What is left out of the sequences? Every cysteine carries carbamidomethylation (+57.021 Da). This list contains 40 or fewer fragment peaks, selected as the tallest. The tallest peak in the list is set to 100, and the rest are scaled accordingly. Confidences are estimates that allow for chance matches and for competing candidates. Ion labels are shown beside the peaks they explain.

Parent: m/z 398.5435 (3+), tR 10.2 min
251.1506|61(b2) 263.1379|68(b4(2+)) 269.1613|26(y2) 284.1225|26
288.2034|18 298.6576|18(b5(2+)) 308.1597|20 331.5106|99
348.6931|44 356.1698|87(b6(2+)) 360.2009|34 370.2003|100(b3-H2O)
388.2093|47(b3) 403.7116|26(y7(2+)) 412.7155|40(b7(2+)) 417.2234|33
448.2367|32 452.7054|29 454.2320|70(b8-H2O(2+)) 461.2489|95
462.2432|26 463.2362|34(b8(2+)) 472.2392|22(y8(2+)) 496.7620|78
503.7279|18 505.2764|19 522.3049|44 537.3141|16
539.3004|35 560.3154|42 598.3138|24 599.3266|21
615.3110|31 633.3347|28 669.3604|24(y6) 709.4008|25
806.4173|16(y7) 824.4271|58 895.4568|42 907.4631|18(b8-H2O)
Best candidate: HLHHADITIH
How sure: 0.99
Mods: none
Error: -1.2 ppm
Intensity explained: 41%
Bonds covered: 7 of 9
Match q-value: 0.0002
Neutral mass: 1192.609 Da
Peptide ends: one end was not made by the enzyme

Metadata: organism=Myxococcus xanthus DK 1622. Enzymatic digestion was performed using trypsin. The fragmentation method was HCD, and the measurements were made on Orbitrap Exploris 480.